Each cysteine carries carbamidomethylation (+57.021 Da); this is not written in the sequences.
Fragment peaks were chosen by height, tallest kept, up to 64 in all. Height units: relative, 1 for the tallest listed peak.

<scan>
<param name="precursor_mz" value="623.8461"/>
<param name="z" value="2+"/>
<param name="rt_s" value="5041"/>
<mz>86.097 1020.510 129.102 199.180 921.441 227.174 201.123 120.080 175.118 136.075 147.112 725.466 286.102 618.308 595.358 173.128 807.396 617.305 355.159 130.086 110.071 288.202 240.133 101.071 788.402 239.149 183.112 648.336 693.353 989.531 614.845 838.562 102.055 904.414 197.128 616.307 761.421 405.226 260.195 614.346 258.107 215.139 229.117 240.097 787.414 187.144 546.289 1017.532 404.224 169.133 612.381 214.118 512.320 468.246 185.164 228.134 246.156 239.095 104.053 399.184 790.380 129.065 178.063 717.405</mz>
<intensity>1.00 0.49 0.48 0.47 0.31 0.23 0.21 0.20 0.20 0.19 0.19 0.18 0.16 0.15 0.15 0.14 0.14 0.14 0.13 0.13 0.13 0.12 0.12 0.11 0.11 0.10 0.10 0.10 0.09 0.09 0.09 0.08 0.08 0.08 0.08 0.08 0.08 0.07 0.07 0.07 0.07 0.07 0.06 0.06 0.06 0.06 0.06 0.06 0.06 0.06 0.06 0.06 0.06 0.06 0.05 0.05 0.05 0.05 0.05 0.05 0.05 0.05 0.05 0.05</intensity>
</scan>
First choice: LIVNNFEEIR, probability 99%
Calculated monoisotopic mass: 1245.6717 Da
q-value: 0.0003
Order not shown by the fragments: none
Identified fragments:
86.097: Imm-L/I
1020.510: y8+
199.180: a2+
921.441: y7+
227.174: b2+
120.080: Imm-F
175.118: y1+
807.396: y6+
288.202: y2+
693.353: y5+
102.055: Imm-E
904.414: y7-NH3+
546.289: y4+
214.118: VN internal

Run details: The sample was prepared from Mytilus edulis. Conditions of this sample: material: digestive gland mitochondria; extract: phosphoprotein enrichment; treatment: hypoxia-reoxygenation (10 min anoxia, 15 min reoxygenation). Digestion: trypsin. Note that the instrument was Q Exactive.